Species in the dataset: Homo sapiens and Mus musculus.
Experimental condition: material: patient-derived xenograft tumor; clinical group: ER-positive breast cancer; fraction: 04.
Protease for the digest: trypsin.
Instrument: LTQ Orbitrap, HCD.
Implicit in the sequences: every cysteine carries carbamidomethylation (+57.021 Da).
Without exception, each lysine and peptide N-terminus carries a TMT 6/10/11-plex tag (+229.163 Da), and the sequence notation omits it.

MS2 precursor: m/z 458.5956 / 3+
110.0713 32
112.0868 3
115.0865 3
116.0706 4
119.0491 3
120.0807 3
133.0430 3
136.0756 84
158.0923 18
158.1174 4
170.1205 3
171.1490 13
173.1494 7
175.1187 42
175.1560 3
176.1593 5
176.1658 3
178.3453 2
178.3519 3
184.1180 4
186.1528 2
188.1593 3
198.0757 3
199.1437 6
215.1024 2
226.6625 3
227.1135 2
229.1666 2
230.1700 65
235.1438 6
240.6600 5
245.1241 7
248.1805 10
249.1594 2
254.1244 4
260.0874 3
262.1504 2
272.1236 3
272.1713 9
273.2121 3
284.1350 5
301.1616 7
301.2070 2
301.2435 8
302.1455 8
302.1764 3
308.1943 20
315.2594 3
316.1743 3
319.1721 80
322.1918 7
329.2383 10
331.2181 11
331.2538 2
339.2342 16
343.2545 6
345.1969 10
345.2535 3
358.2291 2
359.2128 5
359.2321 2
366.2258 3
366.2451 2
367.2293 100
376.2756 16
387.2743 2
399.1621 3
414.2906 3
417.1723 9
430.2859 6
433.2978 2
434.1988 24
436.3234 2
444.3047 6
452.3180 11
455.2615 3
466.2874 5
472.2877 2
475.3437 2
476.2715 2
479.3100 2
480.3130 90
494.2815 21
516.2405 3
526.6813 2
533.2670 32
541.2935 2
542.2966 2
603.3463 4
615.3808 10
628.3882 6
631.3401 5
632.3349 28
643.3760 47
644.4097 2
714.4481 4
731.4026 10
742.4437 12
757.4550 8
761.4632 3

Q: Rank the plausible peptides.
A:
  HLYVVVDGSR (99%)

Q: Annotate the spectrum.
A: 110.07 = imm H | 112.09 = imm R-NH3 | 136.08 = imm Y | 158.09 = y1-NH3 | 171.15 = VV-CO internal | 175.12 = y1 | 184.12 = b1²⁺ | 199.14 = VV internal | 215.10 = VD internal | 230.17 = tag ion | 240.66 = b2²⁺ | 245.12 = y2-NH3 | 260.09 = DGS internal | 262.15 = y2 | 272.12 = VDG internal | 301.16 = y3-H2O | 302.15 = y3-NH3 | 319.17 = y3 | 322.19 = b3²⁺ | 339.23 = a1 | 367.23 = b1 | 417.17 = y4-NH3 | 434.20 = y4 | 452.32 = a2 | 480.31 = b2 | 516.24 = y5-NH3 | 533.27 = y5 | 615.38 = a3 | 632.33 = y6 | 643.38 = b3 | 714.45 = a4 | 731.40 = y7 | 742.44 = b4